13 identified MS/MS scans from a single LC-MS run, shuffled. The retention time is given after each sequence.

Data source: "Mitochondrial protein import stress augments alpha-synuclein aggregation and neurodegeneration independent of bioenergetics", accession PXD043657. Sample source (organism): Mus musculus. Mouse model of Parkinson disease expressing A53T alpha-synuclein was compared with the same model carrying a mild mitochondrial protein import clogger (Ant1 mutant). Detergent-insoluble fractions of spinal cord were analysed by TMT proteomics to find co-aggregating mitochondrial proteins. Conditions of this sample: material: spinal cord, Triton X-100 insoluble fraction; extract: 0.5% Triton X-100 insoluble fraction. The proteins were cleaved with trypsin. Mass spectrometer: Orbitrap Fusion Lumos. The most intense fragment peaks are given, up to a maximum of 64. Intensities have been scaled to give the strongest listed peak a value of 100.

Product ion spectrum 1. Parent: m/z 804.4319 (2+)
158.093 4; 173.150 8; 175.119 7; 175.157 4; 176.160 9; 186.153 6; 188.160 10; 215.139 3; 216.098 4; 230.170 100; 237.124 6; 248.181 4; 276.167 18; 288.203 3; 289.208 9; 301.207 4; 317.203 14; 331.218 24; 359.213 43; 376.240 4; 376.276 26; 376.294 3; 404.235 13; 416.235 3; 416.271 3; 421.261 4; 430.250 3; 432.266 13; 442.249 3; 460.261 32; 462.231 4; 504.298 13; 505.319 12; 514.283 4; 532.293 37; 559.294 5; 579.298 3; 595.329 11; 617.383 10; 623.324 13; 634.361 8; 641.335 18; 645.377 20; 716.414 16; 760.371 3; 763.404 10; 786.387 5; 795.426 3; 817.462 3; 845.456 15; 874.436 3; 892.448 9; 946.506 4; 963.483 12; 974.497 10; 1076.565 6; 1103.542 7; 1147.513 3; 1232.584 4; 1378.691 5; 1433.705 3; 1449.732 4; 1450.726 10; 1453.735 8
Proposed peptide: [TMT6plex]-SSQLAEEEEK[TMT6plex]
Chance of being right: 99%
Ions assigned: 376.276 (y1) | 505.319 (y2) | 634.361 (y3) | 763.404 (y4) | 892.448 (y5) | 963.483 (y6) | 1076.565 (y7) | 317.203 (b1) | 404.235 (b2) | 532.293 (b3) | 645.377 (b4) | 716.414 (b5) | 845.456 (b6) | 974.497 (b7) | 1103.542 (b8) | 1232.584 (b9) | 874.436 (y5-H2O) | 514.283 (b3-H2O) | 289.208 (a1) | 376.240 (a2) | 504.298 (a3) | 617.383 (a4) | 817.462 (a6) | 946.506 (a7) | 795.426 (prec-H2O++) | 230.170 (cleaved tag)
RT (min): 52.8

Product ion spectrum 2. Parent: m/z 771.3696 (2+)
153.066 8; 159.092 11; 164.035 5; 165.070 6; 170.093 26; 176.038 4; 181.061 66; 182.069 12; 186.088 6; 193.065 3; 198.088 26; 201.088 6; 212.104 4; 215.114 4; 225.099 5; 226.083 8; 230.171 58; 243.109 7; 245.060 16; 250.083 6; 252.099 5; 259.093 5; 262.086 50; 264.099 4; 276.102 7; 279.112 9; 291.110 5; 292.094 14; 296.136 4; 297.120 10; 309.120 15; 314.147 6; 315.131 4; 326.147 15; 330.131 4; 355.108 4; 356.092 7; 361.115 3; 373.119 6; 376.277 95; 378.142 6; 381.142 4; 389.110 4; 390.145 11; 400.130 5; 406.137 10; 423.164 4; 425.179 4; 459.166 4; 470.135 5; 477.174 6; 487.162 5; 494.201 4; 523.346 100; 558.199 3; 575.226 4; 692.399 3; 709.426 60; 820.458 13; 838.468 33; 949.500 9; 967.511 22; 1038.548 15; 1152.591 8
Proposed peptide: NM[Oxidation]QNAEEWFK[TMT6plex]
Chance of being right: 99%
Ions assigned: 376.277 (y1) | 523.346 (y2) | 709.426 (y3) | 838.468 (y4) | 967.511 (y5) | 1038.548 (y6) | 1152.591 (y7) | 262.086 (b2) | 390.145 (b3) | 575.226 (b5) | 692.399 (y3-NH3) | 820.458 (y4-H2O) | 949.500 (y5-H2O) | 198.088 (b2-CH4SO) | 245.060 (b2-NH3) | 326.147 (b3-CH4SO) | 373.119 (b3-NH3) | 487.162 (b4-NH3) | 558.199 (b5-NH3) | 186.088 (int NA) | 201.088 (int AE) | 215.114 (int QN-CO) | 243.109 (int QN) | 259.093 (int EE) | 276.102 (int M[Oxidation]Q) | 297.120 (int NAE-H2O) | 314.147 (int QNA) | 315.131 (int NAE) | 330.131 (int AEE) | 159.092 (imm. W) | 230.171 (cleaved tag)
RT (min): 78.8

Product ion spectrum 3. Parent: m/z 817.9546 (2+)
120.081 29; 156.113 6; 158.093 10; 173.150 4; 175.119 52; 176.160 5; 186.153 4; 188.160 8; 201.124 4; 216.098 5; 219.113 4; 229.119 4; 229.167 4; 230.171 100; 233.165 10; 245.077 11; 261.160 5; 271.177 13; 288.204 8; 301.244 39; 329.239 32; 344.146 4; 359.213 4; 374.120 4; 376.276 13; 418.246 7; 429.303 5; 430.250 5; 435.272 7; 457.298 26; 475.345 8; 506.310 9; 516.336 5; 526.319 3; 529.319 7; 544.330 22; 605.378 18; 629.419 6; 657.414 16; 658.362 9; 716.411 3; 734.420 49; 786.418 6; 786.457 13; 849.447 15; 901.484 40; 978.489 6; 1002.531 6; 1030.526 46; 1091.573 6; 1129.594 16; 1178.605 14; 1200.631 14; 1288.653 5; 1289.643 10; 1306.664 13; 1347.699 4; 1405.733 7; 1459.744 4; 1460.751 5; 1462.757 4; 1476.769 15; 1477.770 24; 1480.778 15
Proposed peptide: [TMT6plex]-VQSLQ[Deamidated]DEVAFLR
Chance of being right: 99%
Ions assigned: 175.119 (y1) | 288.204 (y2) | 435.272 (y3) | 506.310 (y4) | 605.378 (y5) | 734.420 (y6) | 849.447 (y7) | 978.489 (y8) | 1091.573 (y9) | 1178.605 (y10) | 1306.664 (y11) | 329.239 (b1) | 457.298 (b2) | 544.330 (b3) | 657.414 (b4) | 786.457 (b5) | 901.484 (b6) | 1030.526 (b7) | 1129.594 (b8) | 1200.631 (b9) | 1347.699 (b10) | 158.093 (y1-NH3) | 271.177 (y2-NH3) | 418.246 (y3-NH3) | 716.411 (y6-H2O) | 1288.653 (y11-H2O) | 1289.643 (y11-NH3) | 526.319 (b3-H2O) | 301.244 (a1) | 429.303 (a2) | 516.336 (a3) | 629.419 (a4) | 1002.531 (a7) | 201.124 (int SL) | 216.098 (int QS) | 219.113 (int AF) | 229.119 (int EV) | 233.165 (int FL-CO) | 245.077 (int Q[Deamidated]D) | 261.160 (int FL) | 344.146 (int DEV) | 374.120 (int Q[Deamidated]DE) | 120.081 (imm. F) | 230.171 (cleaved tag)
RT (min): 108.2

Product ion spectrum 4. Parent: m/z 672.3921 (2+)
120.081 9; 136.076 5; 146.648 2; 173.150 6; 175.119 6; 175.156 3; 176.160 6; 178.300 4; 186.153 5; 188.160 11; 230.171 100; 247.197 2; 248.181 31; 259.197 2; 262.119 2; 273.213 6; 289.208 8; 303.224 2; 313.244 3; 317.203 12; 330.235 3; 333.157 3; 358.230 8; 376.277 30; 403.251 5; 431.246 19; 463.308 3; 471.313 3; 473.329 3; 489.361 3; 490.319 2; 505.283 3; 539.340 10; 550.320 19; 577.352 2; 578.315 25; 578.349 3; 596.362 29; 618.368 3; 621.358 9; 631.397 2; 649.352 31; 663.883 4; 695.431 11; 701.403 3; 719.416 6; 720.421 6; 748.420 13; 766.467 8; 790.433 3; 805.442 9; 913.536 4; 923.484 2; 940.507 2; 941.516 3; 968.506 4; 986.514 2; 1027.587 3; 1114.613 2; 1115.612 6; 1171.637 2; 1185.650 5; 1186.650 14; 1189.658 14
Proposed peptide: [TMT6plex]-SNFAVGYK[TMT6plex]
Chance of being right: 99%
Ions assigned: 376.277 (y1) | 539.340 (y2) | 596.362 (y3) | 695.431 (y4) | 766.467 (y5) | 913.536 (y6) | 1027.587 (y7) | 317.203 (b1) | 431.246 (b2) | 578.315 (b3) | 649.352 (b4) | 748.420 (b5) | 805.442 (b6) | 968.506 (b7) | 578.349 (y3-H2O) | 289.208 (a1) | 403.251 (a2) | 550.320 (a3) | 621.358 (a4) | 720.421 (a5) | 940.507 (a7) | 663.883 (prec-NH3++) | 262.119 (int NF) | 333.157 (int NFA) | 120.081 (imm. F) | 136.076 (imm. Y) | 230.171 (cleaved tag)
RT (min): 66.4

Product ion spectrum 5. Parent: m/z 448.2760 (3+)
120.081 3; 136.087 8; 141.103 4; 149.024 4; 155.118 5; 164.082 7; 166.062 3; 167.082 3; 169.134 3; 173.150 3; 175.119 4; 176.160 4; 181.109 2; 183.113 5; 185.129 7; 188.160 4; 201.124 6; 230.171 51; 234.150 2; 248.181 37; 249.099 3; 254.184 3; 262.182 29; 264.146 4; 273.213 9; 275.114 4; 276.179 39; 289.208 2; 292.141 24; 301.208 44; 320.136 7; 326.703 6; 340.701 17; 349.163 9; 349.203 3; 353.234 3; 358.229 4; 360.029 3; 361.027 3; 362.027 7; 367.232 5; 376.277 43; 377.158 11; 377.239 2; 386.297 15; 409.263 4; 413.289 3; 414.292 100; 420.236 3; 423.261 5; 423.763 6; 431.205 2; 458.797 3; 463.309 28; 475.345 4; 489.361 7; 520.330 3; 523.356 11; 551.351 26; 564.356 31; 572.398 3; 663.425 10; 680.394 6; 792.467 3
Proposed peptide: [TMT6plex]-ALHEVTSK[TMT6plex]
Chance of being right: 99%
Ions assigned: 376.277 (y1) | 463.309 (y2) | 564.356 (y3) | 663.425 (y4) | 792.467 (y5) | 301.208 (b1) | 414.292 (b2) | 551.351 (b3) | 276.179 (b3++) | 680.394 (b4) | 340.701 (b4++) | 273.213 (a1) | 386.297 (a2) | 523.356 (a3) | 183.113 (int VT-H2O) | 201.124 (int VT) | 230.171 (cleaved tag)
RT (min): 44.6

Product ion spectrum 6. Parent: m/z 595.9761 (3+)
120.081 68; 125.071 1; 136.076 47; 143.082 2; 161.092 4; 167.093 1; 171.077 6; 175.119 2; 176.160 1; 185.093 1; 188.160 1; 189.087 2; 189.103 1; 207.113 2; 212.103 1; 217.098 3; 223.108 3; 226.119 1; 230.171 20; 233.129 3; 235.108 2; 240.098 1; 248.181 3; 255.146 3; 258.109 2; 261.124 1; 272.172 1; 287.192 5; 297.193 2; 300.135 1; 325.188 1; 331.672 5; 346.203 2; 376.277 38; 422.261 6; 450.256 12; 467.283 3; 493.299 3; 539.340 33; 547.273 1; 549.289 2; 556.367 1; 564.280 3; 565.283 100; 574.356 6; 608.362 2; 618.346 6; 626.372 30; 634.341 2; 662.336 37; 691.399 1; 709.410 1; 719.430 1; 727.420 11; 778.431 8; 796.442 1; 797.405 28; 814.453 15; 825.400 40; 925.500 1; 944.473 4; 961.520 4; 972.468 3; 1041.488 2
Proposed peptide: [TMT6plex]-GYDPYFSTSYK[TMT6plex]
Chance of being right: 99%
Ions assigned: 376.277 (y1) | 539.340 (y2) | 626.372 (y3) | 727.420 (y4) | 814.453 (y5) | 961.520 (y6) | 287.192 (b1) | 450.256 (b2) | 565.283 (b3) | 662.336 (b4) | 825.400 (b5) | 972.468 (b6) | 608.362 (y3-H2O) | 709.410 (y4-H2O) | 796.442 (y5-H2O) | 547.273 (b3-H2O) | 1041.488 (b7-H2O) | 422.261 (a2) | 634.341 (a4) | 797.405 (a5) | 944.473 (a6) | 161.092 (int ST-CO) | 171.077 (int ST-H2O) | 189.087 (int ST) | 207.113 (int FS-CO) | 217.098 (int FS-H2O) | 233.129 (int PY-CO) | 235.108 (int FS) | 261.124 (int PY) | 120.081 (imm. F) | 136.076 (imm. Y) | 230.171 (cleaved tag)
RT (min): 89.5

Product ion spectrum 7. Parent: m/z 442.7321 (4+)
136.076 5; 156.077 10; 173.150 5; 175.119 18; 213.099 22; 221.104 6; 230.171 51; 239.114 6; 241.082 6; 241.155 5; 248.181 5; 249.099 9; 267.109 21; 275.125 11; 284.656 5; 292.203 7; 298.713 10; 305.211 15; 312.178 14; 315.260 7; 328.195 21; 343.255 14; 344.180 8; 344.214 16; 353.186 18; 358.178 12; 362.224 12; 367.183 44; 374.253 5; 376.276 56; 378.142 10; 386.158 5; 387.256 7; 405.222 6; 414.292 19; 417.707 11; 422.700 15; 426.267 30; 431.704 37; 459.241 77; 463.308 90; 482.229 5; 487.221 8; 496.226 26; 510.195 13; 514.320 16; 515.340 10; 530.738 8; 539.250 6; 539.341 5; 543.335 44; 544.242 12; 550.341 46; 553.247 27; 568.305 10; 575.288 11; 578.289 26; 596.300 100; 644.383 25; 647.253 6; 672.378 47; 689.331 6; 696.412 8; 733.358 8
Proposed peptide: [TMT6plex]-NN[Deamidated]HHEENISSK[TMT6plex]
Chance of being right: 95%
Ions assigned: 376.276 (y1) | 463.308 (y2) | 550.341 (y3) | 344.214 (b1) | 459.241 (b2) | 596.300 (b3) | 733.358 (b4) | 367.183 (b4++) | 431.704 (b5++) | 496.226 (b6++) | 553.247 (b7++) | 578.289 (b3-H2O) | 358.178 (b4-H2O++) | 422.700 (b5-H2O++) | 487.221 (b6-H2O++) | 544.242 (b7-H2O++) | 568.305 (a3) | 239.114 (int HE-CO) | 249.099 (int HE-H2O) | 267.109 (int HE) | 275.125 (int HH) | 510.195 (int HEEN) | 230.171 (cleaved tag)
RT (min): 21.9

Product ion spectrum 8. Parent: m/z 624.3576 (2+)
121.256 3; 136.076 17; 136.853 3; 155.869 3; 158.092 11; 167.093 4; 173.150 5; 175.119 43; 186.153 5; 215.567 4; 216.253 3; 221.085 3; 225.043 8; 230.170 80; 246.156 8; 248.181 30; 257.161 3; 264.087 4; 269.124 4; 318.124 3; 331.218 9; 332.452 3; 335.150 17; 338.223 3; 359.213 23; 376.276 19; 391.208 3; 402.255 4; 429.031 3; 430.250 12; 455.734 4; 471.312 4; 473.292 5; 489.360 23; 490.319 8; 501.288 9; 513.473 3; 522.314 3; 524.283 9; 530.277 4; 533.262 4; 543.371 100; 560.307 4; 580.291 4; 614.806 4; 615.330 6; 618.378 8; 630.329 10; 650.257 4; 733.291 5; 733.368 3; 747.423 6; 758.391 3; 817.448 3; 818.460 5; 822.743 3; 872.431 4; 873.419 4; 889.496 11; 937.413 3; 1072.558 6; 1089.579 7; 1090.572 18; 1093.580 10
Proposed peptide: [TMT6plex]-EAAEQNK[TMT6plex]
Chance of being right: 99%
Ions assigned: 376.276 (y1) | 490.319 (y2) | 618.378 (y3) | 747.423 (y4) | 818.460 (y5) | 889.496 (y6) | 359.213 (b1) | 430.250 (b2) | 501.288 (b3) | 630.329 (b4) | 758.391 (b5) | 872.431 (b6) | 331.218 (a1) | 402.255 (a2) | 473.292 (a3) | 230.170 (cleaved tag)
RT (min): 21.8

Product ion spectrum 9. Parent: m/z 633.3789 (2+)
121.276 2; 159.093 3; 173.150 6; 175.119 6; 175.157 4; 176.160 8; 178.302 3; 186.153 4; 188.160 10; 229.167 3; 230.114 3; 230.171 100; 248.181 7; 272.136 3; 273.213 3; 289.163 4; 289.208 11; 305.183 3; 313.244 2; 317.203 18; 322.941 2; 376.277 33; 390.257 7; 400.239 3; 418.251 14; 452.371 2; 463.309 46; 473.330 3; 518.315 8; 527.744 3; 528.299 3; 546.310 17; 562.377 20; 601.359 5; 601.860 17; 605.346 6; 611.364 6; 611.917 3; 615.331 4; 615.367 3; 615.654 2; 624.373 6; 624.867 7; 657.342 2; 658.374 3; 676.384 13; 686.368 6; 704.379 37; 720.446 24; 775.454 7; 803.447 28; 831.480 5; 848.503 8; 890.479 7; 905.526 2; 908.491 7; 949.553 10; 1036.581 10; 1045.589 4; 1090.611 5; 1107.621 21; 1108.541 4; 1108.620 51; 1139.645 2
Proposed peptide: [TMT6plex]-STQSAVSK[TMT6plex]
Chance of being right: 99%
Ions assigned: 376.277 (y1) | 463.309 (y2) | 562.377 (y3) | 720.446 (y5) | 848.503 (y6) | 949.553 (y7) | 317.203 (b1) | 418.251 (b2) | 546.310 (b3) | 704.379 (b5) | 803.447 (b6) | 890.479 (b7) | 831.480 (y6-NH3) | 400.239 (b2-H2O) | 528.299 (b3-H2O) | 615.331 (b4-H2O) | 686.368 (b5-H2O) | 289.208 (a1) | 390.257 (a2) | 518.315 (a3) | 676.384 (a5) | 775.454 (a6) | 624.373 (prec-H2O++) | 624.867 (prec-NH3++) | 230.114 (int TQ) | 230.171 (cleaved tag)
RT (min): 30.3

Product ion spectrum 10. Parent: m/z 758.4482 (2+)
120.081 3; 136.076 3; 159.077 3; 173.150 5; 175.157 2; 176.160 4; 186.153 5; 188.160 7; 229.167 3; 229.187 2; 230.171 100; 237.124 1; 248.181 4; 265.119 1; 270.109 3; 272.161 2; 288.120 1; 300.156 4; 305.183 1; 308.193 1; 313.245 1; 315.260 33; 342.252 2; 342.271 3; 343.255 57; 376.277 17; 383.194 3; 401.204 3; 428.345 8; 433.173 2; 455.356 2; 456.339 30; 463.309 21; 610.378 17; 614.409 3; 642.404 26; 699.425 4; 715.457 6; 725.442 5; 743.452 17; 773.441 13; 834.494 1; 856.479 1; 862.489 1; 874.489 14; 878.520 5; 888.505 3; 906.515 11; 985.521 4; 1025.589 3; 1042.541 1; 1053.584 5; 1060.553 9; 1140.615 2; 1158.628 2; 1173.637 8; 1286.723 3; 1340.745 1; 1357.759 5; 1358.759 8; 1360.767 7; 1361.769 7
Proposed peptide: [TMT6plex]-LIE[Carbamidomethyl]TYFSK[TMT6plex]
Chance of being right: 90%
Ions assigned: 376.277 (y1) | 463.309 (y2) | 610.378 (y3) | 773.441 (y4) | 874.489 (y5) | 1060.553 (y6) | 1173.637 (y7) | 343.255 (b1) | 456.339 (b2) | 642.404 (b3) | 743.452 (b4) | 906.515 (b5) | 1053.584 (b6) | 1140.615 (b7) | 856.479 (y5-H2O) | 1042.541 (y6-H2O) | 725.442 (b4-H2O) | 888.505 (b5-H2O) | 315.260 (a1) | 428.345 (a2) | 614.409 (a3) | 715.457 (a4) | 878.520 (a5) | 1025.589 (a6) | 237.124 (int TY-CO) | 265.119 (int TY) | 270.109 (int E[Carbamidomethyl]T-H2O) | 272.161 (int IE[Carbamidomethyl]-CO) | 288.120 (int E[Carbamidomethyl]T) | 300.156 (int IE[Carbamidomethyl]) | 383.194 (int IE[Carbamidomethyl]T-H2O) | 401.204 (int IE[Carbamidomethyl]T) | 120.081 (imm. F) | 136.076 (imm. Y) | 230.171 (cleaved tag)
RT (min): 95.2

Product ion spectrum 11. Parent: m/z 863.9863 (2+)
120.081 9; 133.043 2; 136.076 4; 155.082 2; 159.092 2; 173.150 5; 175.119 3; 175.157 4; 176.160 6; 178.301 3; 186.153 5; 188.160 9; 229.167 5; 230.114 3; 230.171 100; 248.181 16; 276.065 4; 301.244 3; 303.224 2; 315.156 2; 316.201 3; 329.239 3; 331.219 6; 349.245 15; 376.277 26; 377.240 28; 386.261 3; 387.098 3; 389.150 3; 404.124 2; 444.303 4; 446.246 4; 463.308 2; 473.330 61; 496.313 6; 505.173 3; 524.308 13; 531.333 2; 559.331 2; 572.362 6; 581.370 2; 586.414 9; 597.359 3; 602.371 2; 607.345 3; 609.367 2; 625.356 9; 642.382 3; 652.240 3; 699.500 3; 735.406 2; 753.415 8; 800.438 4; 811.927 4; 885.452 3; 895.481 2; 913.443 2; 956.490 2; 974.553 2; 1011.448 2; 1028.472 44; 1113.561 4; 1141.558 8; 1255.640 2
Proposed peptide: [TMT6plex]-FFTQC[Carbamidomethyl]DILPK[TMT6plex]
Chance of being right: 99%
Ions assigned: 376.277 (y1) | 473.330 (y2) | 586.414 (y3) | 699.500 (y4) | 974.553 (y6) | 377.240 (b1) | 524.308 (b2) | 625.356 (b3) | 753.415 (b4) | 913.443 (b5) | 1028.472 (b6) | 1141.558 (b7) | 607.345 (b3-H2O) | 735.406 (b4-H2O) | 1011.448 (b6-NH3) | 349.245 (a1) | 496.313 (a2) | 597.359 (a3) | 885.452 (a5) | 1113.561 (a7) | 230.114 (int TQ) | 276.065 (int C[Carbamidomethyl]D) | 389.150 (int C[Carbamidomethyl]DI) | 404.124 (int QC[Carbamidomethyl]D) | 505.173 (int TQC[Carbamidomethyl]D) | 120.081 (imm. F) | 133.043 (imm. C(cam)) | 230.171 (cleaved tag)
RT (min): 103.7

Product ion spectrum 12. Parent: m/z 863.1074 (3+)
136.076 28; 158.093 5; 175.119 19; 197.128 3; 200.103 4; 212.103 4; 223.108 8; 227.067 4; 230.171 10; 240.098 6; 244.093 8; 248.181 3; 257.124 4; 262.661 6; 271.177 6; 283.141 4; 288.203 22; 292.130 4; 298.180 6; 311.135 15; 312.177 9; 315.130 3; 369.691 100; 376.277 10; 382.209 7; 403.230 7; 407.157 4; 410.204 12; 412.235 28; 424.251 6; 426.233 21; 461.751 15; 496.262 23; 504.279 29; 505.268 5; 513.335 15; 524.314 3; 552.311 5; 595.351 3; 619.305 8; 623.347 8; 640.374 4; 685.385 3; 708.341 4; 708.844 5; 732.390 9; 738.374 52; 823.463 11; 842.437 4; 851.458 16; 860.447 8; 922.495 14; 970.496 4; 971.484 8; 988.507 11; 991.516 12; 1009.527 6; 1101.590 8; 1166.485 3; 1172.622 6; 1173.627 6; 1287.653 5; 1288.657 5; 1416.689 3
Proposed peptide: [TMT6plex]-H[Carbamidomethyl]QADIASYQDAIQQLDSELR
Chance of being right: 90%
Ions assigned: 175.119 (y1) | 288.203 (y2) | 504.279 (y4) | 619.305 (y5) | 732.390 (y6) | 860.447 (y7) | 988.507 (y8) | 1101.590 (y9) | 1172.622 (y10) | 1287.653 (y11) | 424.251 (b1) | 552.311 (b2) | 623.347 (b3) | 312.177 (b3++) | 738.374 (b4) | 369.691 (b4++) | 851.458 (b5) | 426.233 (b5++) | 922.495 (b6) | 461.751 (b6++) | 1009.527 (b7) | 505.268 (b7++) | 708.341 (b10++) | 158.093 (y1-NH3) | 271.177 (y2-NH3) | 842.437 (y7-H2O) | 970.496 (y8-H2O) | 971.484 (y8-NH3) | 991.516 (b7-H2O) | 496.262 (b7-H2O++) | 524.314 (a2) | 595.351 (a3) | 823.463 (a5) | 200.103 (int QA) | 244.093 (int QD) | 257.124 (int QQ) | 292.130 (int YQ) | 315.130 (int QAD) | 407.157 (int YQD) | 136.076 (imm. Y) | 230.171 (cleaved tag) | 708.844 (b10++ isotope) | 1173.627 (y10 isotope) | 1288.657 (y11 isotope)
RT (min): 104.8

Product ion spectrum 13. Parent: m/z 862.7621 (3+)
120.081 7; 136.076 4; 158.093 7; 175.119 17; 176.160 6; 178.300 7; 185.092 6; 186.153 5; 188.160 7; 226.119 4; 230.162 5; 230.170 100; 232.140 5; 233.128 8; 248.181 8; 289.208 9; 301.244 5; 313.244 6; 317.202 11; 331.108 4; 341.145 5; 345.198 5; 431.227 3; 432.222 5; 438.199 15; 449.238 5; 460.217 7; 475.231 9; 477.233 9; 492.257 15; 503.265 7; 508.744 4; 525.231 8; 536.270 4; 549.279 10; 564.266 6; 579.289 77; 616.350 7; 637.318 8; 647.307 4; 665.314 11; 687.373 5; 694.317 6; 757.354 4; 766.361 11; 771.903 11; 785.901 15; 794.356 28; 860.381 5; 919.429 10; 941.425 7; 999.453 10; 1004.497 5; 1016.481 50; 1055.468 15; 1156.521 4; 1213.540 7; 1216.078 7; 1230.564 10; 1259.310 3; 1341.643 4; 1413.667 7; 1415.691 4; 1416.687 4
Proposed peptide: [TMT6plex]-SC[Carbamidomethyl]STEFNTGK[TMT6plex]PPQDSPYGR
Chance of being right: 99%
Ions assigned: 175.119 (y1) | 232.140 (y2) | 492.257 (y4) | 579.289 (y5) | 694.317 (y6) | 919.429 (y8) | 460.217 (y8++) | 1016.481 (y9) | 508.744 (y9++) | 687.373 (y10++) | 317.202 (b1) | 477.233 (b2) | 564.266 (b3) | 665.314 (b4) | 794.356 (b5) | 941.425 (b6) | 1055.468 (b7) | 1156.521 (b8) | 1213.540 (b9) | 785.901 (b10++) | 1004.497 (b14++) | 158.093 (y1-NH3) | 475.231 (y4-NH3) | 999.453 (y9-NH3) | 647.307 (b4-H2O) | 289.208 (a1) | 449.238 (a2) | 536.270 (a3) | 637.318 (a4) | 766.361 (a5) | 185.092 (int SP) | 226.119 (int PQ) | 341.145 (int PQD) | 438.199 (int PPQD) | 525.231 (int PPQDS) | 120.081 (imm. F) | 136.076 (imm. Y) | 230.170 (cleaved tag)
RT (min): 66.2